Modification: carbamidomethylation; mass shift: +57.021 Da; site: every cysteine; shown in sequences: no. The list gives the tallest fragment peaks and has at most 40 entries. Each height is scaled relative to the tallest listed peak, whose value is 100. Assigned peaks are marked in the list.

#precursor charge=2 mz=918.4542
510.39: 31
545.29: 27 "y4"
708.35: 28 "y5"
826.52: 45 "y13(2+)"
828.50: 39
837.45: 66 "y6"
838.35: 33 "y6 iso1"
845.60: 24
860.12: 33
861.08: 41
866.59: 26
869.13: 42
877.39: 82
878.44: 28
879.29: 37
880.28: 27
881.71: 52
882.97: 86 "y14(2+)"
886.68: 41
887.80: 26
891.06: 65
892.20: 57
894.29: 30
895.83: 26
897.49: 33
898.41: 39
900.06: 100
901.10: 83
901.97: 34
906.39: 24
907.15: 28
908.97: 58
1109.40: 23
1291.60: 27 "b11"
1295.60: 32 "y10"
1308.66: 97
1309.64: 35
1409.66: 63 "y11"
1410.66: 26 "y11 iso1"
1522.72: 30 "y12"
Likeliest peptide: ALEINDDEVEYWIVK, probability 99%
Mods: none
Formula: C84H126N18O28
Calculated mass: 1834.8989 Da
Mass error: -2.7 ppm
Measured neutral mass: 1834.894 Da

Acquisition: The protease used was trypsin. Acquired with CID fragmentation. Expect fragment mass errors of up to 0.5 m/z.